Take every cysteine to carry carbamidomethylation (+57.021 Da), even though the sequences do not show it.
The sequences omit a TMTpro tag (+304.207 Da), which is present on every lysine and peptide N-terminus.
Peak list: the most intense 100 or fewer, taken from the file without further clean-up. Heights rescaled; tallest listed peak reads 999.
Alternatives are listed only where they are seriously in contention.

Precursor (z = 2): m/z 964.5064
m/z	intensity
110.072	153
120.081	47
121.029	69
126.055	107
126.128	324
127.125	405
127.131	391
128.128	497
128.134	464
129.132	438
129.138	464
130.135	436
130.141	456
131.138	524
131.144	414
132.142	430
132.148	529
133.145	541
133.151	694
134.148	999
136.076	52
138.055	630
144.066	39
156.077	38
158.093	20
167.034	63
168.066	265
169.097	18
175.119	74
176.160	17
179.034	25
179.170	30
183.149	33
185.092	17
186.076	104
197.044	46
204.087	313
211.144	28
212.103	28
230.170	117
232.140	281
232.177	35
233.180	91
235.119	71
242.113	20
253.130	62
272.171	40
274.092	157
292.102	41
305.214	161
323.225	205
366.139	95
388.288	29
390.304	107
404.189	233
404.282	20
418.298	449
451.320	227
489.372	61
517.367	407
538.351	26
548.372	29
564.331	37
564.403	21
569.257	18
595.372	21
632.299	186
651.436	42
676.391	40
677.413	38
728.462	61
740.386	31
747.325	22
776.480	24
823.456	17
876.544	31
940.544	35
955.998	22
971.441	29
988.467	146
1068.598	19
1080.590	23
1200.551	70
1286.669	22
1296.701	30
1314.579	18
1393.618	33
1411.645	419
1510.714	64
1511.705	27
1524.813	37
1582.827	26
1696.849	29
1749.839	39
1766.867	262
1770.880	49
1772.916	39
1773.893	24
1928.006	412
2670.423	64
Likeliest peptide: LVPNPDQIDLDGDGR - 0.99
Modified residues: only the fixed ones
Calculated monoisotopic mass: 1926.9972 Da
Precursor error: +0.6 ppm
Cleavages seen: 10 of 14
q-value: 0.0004
Measured neutral mass: 1926.998 Da
Order taken from the database: P3-N4, P5-D6, L10-D11, G12-D13
Annotation: 126.128 -> tag reporter; 127.125 -> tag reporter; 127.131 -> tag reporter; 128.128 -> tag reporter; 128.134 -> tag reporter; 129.132 -> tag reporter; 129.138 -> tag reporter; 130.135 -> tag reporter; 130.141 -> tag reporter; 131.138 -> tag reporter; 131.144 -> tag reporter; 132.142 -> tag reporter; 132.148 -> tag reporter; 133.145 -> tag reporter; 133.151 -> tag reporter; 134.148 -> tag reporter; 158.093 -> y1-NH3; 175.119 -> y1; 232.140 -> y2; 305.214 -> whole tag; 390.304 -> a1; 404.189 -> y4; 418.298 -> b1; 489.372 -> a2; 517.367 -> b2; 569.257 -> internal-PDQID; 632.299 -> y6; 728.462 -> b4; 747.325 -> y7; 940.544 -> b6; 955.998 -> precursor-NH3++; 971.441 -> y9-NH3; 988.467 -> y9; 1068.598 -> b7; 1200.551 -> y11; 1296.701 -> b9; 1411.645 -> y13; 1510.714 -> y14; 1511.705 -> y14 13C; 1524.813 -> b11; 1928.006 -> precursor

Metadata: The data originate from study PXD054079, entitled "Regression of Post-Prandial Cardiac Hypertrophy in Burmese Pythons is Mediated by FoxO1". Organism: Python bivittatus. Conditions of this sample: material: heart ventricle tissue; mixed: pooled feeding timepoints (TMT multiplex). Cleavage enzyme: trypsin. These spectra were measured on Q Exactive HF-X. These are deconvoluted peaks, so an ion of higher charge, the precursor included, can appear at its 1+ m/z.